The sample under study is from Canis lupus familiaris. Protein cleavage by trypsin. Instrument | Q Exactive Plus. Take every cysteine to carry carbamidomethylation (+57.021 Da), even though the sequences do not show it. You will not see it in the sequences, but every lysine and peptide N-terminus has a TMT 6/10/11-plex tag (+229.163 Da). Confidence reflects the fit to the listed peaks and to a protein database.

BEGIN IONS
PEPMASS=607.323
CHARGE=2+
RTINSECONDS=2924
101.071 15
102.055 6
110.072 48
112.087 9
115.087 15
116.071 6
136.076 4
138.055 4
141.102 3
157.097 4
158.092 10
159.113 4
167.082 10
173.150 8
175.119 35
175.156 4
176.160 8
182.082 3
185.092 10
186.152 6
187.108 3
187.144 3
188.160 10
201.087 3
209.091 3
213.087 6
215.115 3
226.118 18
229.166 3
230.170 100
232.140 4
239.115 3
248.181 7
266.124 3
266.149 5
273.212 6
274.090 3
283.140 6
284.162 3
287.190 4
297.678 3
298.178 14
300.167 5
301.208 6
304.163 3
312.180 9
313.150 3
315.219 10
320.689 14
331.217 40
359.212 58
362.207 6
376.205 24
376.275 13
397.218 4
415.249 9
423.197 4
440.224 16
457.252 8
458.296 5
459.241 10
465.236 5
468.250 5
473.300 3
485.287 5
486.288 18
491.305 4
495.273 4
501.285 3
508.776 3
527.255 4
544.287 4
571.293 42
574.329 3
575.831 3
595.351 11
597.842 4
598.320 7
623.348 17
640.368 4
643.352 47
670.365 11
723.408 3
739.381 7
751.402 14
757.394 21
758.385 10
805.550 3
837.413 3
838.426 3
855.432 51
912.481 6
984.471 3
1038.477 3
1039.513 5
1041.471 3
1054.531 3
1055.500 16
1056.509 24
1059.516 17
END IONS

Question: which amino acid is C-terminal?
R (arginine).

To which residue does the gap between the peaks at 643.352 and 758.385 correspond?
With a residue mass of 115.027, aspartate (D) matches the gap of 115.033.

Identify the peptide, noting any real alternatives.
* EPDVSPQGR	99%

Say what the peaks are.
imm(Q) = 101.071 | imm(E) = 102.055 | imm(R-NH3) = 112.087 | y1-NH3 = 158.092 | y1 = 175.119 | y2-NH3 = 215.115 | whole tag = 230.170 | y2 = 232.140 | int. VSP-H2O = 266.149 | int. PQG = 283.140 | int. VSP = 284.162 | int. SPQ = 313.150 | a1 = 331.217 | b1 = 359.212 | y4-NH3 = 440.224 | y4 = 457.252 | y5-NH3 = 527.255 | y5 = 544.287 | b3 = 571.293 | precursor-H2O²⁺ = 598.320 | y6 = 643.352 | b4 = 670.365 | b5-H2O = 739.381 | b5 = 757.394 | y7 = 758.385 | y8 = 855.432

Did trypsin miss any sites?
There are none.

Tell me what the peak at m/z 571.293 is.
The peak at m/z 571.293 belongs to b3, i.e. the first 3 residues (EPD), charge 1+.

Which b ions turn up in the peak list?
b1, b3, b4 and b5.

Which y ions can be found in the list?
y1, y2, y4, y5, y6, y7 and y8.